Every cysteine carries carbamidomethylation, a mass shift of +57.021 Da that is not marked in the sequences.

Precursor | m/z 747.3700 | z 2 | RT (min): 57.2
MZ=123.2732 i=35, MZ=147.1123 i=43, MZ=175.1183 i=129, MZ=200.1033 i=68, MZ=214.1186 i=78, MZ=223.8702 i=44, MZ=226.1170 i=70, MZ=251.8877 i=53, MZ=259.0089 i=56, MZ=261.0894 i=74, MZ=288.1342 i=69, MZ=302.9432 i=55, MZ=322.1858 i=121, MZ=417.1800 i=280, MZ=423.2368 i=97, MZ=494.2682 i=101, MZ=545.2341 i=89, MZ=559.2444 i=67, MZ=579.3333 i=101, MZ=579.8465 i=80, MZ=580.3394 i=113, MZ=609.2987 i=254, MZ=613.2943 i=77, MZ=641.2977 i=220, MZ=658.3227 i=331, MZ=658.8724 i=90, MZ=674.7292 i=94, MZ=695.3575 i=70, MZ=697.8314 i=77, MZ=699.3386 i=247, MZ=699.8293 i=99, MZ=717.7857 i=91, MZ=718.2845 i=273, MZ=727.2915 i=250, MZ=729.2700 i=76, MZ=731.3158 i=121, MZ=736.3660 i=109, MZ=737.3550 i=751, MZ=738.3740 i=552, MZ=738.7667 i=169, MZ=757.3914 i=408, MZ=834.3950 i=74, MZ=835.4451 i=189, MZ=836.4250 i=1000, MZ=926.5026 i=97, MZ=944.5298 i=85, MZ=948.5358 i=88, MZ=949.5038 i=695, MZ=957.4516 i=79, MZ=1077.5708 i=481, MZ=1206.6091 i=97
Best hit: VGMEQLVQN[+0.9840]ATFR
ID confidence: 98%
Theoretical neutral mass: 1492.7344 Da; Explained intensity: 64%; Bonds covered: 11 of 12; Taxon: Homo sapiens; Precursor neutral mass: 1492.725 Da; Residues whose order the peaks leave open: G2-M3
Fragment annotation:
| m/z | ion |
|---|---|
| 175.1183 | y1 |
| 322.1858 | y2 |
| 423.2368 | y3 |
| 494.2682 | y4 |
| 609.2987 | y5 |
| 737.3550 | y6 |
| 836.4250 | y7 |
| 949.5038 | y8 |
| 1077.5708 | y9 |
| 1206.6091 | y10 |
| 697.8314 | y12++ |
| 288.1342 | b3 |
| 417.1800 | b4 |
| 545.2341 | b5 |
| 658.3227 | b6 |
| 757.3914 | b7 |
| 641.2977 | b6-NH3 |
| 738.3740 | parent-H2O++ |
| 261.0894 | ME internal |

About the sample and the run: The biological material was derived from Homo sapiens. Cleavage enzyme: trypsin. Precursor fragmentation: HCD.